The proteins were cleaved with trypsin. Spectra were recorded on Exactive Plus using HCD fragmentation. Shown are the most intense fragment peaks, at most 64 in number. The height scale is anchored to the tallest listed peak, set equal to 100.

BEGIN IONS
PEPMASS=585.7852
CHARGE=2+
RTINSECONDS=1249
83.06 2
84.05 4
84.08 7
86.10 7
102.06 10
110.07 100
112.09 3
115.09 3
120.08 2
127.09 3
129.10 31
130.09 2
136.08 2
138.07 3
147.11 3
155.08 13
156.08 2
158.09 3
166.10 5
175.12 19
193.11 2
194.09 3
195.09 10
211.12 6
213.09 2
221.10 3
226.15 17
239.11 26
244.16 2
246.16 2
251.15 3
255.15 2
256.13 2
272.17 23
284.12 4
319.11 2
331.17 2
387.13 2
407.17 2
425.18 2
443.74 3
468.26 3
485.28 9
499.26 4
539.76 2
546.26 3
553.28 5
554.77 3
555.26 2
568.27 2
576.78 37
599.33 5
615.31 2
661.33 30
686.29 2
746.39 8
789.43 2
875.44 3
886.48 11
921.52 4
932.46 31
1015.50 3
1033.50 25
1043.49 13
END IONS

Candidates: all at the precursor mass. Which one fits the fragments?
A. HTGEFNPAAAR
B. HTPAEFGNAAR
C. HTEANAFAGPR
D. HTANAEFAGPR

Final answer: A, HTGEFNPAAAR. The b and y ion matches total 11 for A, 5 for B, 5 for C and 5 for D.

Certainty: 99%
Matched peaks: 84.05 imm E-H2O, 102.06 imm E, 110.07 imm H, 112.09 imm R-NH3, 120.08 imm F, 158.09 y1-NH3, 175.12 y1, 211.12 a2, 221.10 b2-H2O, 239.11 b2, 246.16 y2, 407.17 b4-H2O, 425.18 b4, 468.26 y5-NH3, 485.28 y5, 576.78 precursor-H2O^2+, 599.33 y6, 686.29 b6, 746.39 y7, 875.44 y8, 932.46 y9, 1015.50 y10-H2O, 1033.50 y10